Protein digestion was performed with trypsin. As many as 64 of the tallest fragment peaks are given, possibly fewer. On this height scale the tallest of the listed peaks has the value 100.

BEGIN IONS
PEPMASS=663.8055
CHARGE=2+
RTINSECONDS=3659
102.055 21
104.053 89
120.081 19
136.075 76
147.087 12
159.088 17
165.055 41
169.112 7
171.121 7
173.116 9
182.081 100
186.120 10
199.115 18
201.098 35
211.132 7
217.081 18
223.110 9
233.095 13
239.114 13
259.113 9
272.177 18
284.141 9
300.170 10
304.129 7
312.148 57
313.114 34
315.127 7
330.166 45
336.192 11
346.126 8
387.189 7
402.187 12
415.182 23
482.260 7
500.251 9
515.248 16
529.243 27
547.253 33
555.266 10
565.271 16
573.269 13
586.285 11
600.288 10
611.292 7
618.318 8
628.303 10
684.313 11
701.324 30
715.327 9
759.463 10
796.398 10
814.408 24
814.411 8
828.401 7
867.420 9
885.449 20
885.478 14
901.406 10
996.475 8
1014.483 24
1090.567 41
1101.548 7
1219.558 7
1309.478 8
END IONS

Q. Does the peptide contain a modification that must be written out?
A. No, there is none to report.

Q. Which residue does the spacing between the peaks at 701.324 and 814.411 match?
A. Observed 113.087, residue mass 113.084, matched to leucine or isoleucine (L/I).

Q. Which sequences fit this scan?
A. WLSGEQLAEMY, confident, 99%

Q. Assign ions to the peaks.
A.
  102.055 immonium E
  104.053 immonium M
  136.075 immonium Y
  182.081 y1
  272.177 a2
  300.170 b2
  315.127 int GEQ
  387.189 int LSGE
  555.266 b5-18
  573.269 b5
  701.324 b6
  796.398 b7-18
  814.411 b7
  867.420 b8-18
  885.449 b8
  996.475 b9-18
  1014.483 b9

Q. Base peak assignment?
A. The ion y1 accounts for m/z 182.081: the last residue (Y), charge 1+.

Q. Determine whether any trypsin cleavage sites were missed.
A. Zero.

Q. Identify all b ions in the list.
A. b2, b5, b6, b7, b8 and b9.